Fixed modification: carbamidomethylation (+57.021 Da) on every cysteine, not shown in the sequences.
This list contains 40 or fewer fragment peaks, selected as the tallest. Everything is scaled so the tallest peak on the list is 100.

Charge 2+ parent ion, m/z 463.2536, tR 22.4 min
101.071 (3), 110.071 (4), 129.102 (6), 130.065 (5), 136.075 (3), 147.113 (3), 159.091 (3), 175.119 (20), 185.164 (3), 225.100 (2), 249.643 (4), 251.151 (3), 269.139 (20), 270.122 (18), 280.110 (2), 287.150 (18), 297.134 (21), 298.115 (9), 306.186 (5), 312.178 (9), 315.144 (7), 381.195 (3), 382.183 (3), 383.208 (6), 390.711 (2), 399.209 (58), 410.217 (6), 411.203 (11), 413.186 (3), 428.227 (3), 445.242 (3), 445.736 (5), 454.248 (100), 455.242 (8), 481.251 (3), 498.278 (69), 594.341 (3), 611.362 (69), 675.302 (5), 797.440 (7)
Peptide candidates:
#1 QWIVSHR (low)
#2 QWLVHSR (low)
Neutral mass: 924.493 Da
Marked peaks for the first candidate: 101.071 = a1 | 110.071 = H immonium | 159.091 = W immonium | 175.119 = y1 | 225.100 = SH internal | 249.643 = y4 2+ | 287.150 = a2 | 297.134 = b2-H2O | 298.115 = b2-NH3 | 306.186 = y5 2+ | 312.178 = y2 | 315.144 = b2 | 381.195 = y3-H2O | 382.183 = y3-NH3 | 390.711 = y6-NH3 2+ | 399.209 = y3 | 410.217 = b3-H2O | 411.203 = b3-NH3 | 428.227 = b3 | 454.248 = prec-H2O 2+ | 481.251 = y4-NH3 | 498.278 = y4 | 594.341 = y5-NH3 | 611.362 = y5 | 797.440 = y6

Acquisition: The sample: run type: standard; material: synthetic tryptic peptide pool. Instrument used: Orbitrap Fusion ETD. Fragmentation used: HCD. Origin: chemical peptide synthesis.